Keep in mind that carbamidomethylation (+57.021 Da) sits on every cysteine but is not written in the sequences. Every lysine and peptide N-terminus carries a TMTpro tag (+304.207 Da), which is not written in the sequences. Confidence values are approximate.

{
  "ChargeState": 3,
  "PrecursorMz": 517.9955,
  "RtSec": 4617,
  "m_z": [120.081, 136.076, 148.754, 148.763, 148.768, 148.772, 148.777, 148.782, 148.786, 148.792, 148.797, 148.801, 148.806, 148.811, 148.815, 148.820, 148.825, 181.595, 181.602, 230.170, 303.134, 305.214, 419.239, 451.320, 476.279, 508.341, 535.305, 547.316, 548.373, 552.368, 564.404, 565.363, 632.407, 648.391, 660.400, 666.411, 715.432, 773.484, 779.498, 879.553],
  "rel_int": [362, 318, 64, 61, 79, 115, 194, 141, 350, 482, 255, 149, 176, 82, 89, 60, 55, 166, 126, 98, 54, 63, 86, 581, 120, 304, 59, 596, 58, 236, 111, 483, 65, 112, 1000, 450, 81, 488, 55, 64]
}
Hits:
1. NGALLITGGK	99%
Modifications: only the fixed ones
Calculated monoisotopic mass: 1550.9641 Da
Matched intensity: 51%
Bond coverage: 8 of 9
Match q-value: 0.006
Protein: Peroxisomal ATPase PEX1 (Pex1, Q5BL07)
Organism: Mus musculus
Measured neutral mass: 1550.965 Da
Order not fixed by the main ion series: N1-G2
Peak labels: y(1) +K at 451.320, y(2) +G at 508.341, y(3) +G at 565.363, y(4) +T at 666.411, y(5) +I at 779.498, b(2) +NG at 476.279, b(3) +A at 547.316, b(4) +L at 660.400, b(5) +L at 773.484, y(4)-18 at 648.391, a(4) at 632.407, tag ion at 305.214

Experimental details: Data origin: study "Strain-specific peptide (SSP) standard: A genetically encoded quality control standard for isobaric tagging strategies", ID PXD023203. The biological material was derived from Mus musculus. The sample: material: liver; mixed channels: liver from 8 mouse strains (129S1/SvImJ, A/J, C57BL/6J, CAST/EiJ, NOD/ShiLtJ, NZO/HlLtJ, PWK/PhJ, WSB/EiJ). Cleavage enzyme: trypsin. MS instrument: Orbitrap Eclipse | fragmentation: HCD.